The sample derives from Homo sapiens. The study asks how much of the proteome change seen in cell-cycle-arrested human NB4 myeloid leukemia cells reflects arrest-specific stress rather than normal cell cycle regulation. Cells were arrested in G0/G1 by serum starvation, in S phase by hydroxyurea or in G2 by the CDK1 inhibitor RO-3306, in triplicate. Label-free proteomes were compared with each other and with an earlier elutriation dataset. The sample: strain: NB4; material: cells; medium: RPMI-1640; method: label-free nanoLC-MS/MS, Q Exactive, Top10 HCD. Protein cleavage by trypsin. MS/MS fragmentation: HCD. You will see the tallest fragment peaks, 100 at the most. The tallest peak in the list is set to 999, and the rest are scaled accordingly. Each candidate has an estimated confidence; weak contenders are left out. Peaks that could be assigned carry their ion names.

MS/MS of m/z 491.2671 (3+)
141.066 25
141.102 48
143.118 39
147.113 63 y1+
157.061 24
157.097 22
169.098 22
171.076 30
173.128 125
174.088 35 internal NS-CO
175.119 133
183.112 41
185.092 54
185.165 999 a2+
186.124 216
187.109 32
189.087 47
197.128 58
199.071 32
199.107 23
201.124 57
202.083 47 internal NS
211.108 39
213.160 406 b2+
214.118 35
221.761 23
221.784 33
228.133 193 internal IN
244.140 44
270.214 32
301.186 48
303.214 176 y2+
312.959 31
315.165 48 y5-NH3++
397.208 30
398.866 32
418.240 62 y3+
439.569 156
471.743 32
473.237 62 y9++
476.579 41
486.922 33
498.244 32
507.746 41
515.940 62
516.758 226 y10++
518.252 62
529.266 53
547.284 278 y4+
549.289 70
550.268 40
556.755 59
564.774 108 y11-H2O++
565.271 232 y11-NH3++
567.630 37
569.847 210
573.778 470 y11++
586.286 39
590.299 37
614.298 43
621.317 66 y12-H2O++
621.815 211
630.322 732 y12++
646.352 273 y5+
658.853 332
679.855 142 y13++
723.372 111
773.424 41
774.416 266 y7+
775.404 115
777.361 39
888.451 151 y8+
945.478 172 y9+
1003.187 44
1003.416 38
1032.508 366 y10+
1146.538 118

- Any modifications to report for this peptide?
  The answer is no.

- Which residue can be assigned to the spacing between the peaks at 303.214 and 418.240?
  For a gap of 115.026, the match is aspartate (D), with residue mass 115.027.

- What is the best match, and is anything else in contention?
  LVINSGNGAVEDRK
Confidence: near certain
Runners-up: -